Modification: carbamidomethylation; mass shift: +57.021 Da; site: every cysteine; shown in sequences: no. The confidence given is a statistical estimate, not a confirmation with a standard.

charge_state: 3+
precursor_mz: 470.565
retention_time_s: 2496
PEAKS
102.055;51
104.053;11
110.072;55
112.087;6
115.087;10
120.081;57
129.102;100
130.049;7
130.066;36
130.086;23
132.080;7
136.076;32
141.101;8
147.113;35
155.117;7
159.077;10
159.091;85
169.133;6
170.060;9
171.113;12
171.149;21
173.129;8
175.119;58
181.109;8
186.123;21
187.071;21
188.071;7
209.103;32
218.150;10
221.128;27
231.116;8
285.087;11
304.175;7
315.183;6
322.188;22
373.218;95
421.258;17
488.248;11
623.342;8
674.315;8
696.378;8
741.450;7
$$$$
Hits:
- HALVEGEWDPTR (99%)
PTMs: none | Chemical formula: C62H92N18O20 | Calculated mass: 1408.6735 Da | Matched intensity: 48% | Backbone bonds with an ion: 6 of 11 | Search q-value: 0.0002 | Source protein: ATP-dependent RNA helicase HrpA (hrpA, A0ACD4B3C7) | Protein positions: 730-741 | Residues whose order the peaks leave open: H1-A2, E5-W8, P10-T11
Peaks accounted for:
102.055 immonium E
110.072 immonium H
112.087 immonium R-NH3
159.077 internal EG-CO
159.091 immonium W
175.119 y1
181.109 a2
187.071 internal EG
209.103 b2
304.175 b3-H2O
322.188 b3
373.218 y3
421.258 b4
488.248 y4

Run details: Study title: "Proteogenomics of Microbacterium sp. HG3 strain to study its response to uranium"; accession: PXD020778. Organism: Microbacterium sp. The sample: strain: HG3. The peptides result from digestion with trypsin. Spectra were acquired on Q Exactive HF.